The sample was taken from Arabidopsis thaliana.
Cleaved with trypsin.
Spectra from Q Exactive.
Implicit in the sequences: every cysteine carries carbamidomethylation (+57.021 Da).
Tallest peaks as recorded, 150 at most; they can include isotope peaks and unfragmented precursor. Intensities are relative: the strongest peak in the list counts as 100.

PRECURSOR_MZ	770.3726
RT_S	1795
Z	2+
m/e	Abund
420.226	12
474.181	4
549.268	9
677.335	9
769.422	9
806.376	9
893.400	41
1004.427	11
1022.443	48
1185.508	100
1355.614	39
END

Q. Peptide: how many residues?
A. Peptide length = 13 residues.

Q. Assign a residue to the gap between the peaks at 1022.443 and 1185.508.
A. They sit 163.065 apart, and that matches tyrosine (Y) (residue mass 163.063).

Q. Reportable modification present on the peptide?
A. No, nothing to report.

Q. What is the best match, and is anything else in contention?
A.
1. LAGLYESEQEWSK [very strong]

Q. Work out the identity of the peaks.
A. 420.226 -> y3; 549.268 -> y4; 806.376 -> y6; 893.400 -> y7; 1022.443 -> y8; 1185.508 -> y9; 1355.614 -> y11; 1004.427 -> y8-H2O; 474.181 -> int(ESEQ)